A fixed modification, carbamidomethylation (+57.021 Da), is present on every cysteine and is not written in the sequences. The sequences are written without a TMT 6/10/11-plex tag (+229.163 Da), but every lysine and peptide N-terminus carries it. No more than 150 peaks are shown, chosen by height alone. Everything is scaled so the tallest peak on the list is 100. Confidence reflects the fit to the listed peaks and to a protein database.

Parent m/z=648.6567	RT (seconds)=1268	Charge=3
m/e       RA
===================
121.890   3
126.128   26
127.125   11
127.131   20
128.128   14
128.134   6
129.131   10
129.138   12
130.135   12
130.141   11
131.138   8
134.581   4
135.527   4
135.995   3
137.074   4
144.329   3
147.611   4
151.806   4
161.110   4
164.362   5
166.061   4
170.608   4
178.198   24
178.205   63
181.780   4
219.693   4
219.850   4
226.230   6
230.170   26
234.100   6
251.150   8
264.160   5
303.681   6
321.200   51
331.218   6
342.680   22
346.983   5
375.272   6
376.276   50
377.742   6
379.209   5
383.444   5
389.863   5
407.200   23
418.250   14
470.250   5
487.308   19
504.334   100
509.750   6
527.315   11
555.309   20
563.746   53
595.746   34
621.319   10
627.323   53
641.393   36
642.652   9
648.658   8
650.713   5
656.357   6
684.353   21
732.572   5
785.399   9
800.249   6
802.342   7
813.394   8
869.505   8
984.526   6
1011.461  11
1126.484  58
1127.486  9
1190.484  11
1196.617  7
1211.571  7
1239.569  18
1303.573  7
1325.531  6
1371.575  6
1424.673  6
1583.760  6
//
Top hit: TSHEEM[+15.9949]DDLHQK
Probability: 99%
Modified residues: oxidation on M6
Chemical formula: C75[13C]8H132N20[15N]2O29S
Theoretical neutral mass: 1942.9460 Da
Mass error: +1.1 ppm
Explained intensity: 72%
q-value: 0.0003
Source protein: GRIP and coiled-coil domain-containing protein 2 (Gcc2, Q8CHG3)
Residues: 600-611
Species: Mus musculus
Observed mass: 1942.948 Da
Stretches of unproven order: none
Assigned peaks: 504.334 y2, 1126.484 b8-CH4SO, 627.323 precursor-CH4SO³⁺, 321.200 y3²⁺, 376.276 y1, 641.393 y3, 595.746 b8²⁺, 230.170 whole tag, 126.128 reporter ion, 407.200 b5²⁺, 342.680 b4²⁺, 684.353 b4, 127.131 reporter ion, 555.309 b3, 487.308 y2-NH3, 1239.569 b9-CH4SO, 418.250 b2, 128.128 reporter ion, 129.138 reporter ion, 130.135 reporter ion, 1190.484 b8, 127.125 reporter ion, 1011.461 b7-CH4SO, 130.141 reporter ion, 527.315 a3, 129.131 reporter ion, 642.652 precursor-H2O³⁺, 1127.486 b8-CH4SO iso1, 785.399 a5, 648.658 precursor³⁺, 251.150 int. LH, 131.138 reporter ion, 813.394 b5, 869.505 y5, 1303.573 b9, 1196.617 y8-CH4SO, 128.134 reporter ion, 377.742 y4²⁺, 984.526 y6, 656.357 a4, 331.218 b1, 379.209 int. LHQ

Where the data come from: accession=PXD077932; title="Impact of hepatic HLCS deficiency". Sample: Mus musculus. Conditions of this sample: run type: fraction series; material: liver; genotype: Hlcs floxed; time: 24 h fasted; tmt mix: eGFP-injected control and iCre-injected Hlcs liver knockout; fraction: 8. Proteolysis was carried out with trypsin. Setup: Orbitrap Fusion Lumos, HCD.